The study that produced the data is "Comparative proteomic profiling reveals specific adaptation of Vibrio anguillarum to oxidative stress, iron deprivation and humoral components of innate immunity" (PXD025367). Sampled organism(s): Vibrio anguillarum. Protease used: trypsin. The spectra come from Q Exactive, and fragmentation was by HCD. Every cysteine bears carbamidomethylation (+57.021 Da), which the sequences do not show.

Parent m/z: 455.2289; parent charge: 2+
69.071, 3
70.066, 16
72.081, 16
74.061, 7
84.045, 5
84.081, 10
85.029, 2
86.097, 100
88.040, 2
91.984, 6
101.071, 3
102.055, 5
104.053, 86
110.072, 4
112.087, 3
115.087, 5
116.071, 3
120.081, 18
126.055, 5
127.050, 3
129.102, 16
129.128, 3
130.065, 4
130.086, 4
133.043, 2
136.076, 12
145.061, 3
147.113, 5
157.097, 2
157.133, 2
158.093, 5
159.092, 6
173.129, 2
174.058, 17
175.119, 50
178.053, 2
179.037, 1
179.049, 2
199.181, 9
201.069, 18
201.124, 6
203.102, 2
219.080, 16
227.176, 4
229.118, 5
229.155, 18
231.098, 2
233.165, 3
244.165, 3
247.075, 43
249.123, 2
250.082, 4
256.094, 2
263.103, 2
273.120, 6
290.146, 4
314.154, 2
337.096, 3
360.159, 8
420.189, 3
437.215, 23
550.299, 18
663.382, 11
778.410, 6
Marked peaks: 86.10 -> L/I immonium, 88.04 -> D immonium, 104.05 -> M immonium, 112.09 -> R-NH3 immonium, 120.08 -> F immonium, 158.09 -> y1-NH3, 175.12 -> y1, 199.18 -> int LL-CO, 201.12 -> int DL-CO, 219.08 -> a2, 227.18 -> int LL, 229.12 -> int DL, 247.08 -> b2, 263.10 -> int FD, 273.12 -> y2-NH3, 290.15 -> y2, 360.16 -> b3, 420.19 -> y3-NH3, 437.22 -> y3, 550.30 -> y4, 663.38 -> y5, 778.41 -> y6
Putative peptide: MDLLFDR, probability 99%
Formula: C40H64N10O12S | Calculated monoisotopic mass: 908.4426 Da | Mass error: +0.7 ppm | Explained intensity: 65% | Measured neutral mass: 908.443 Da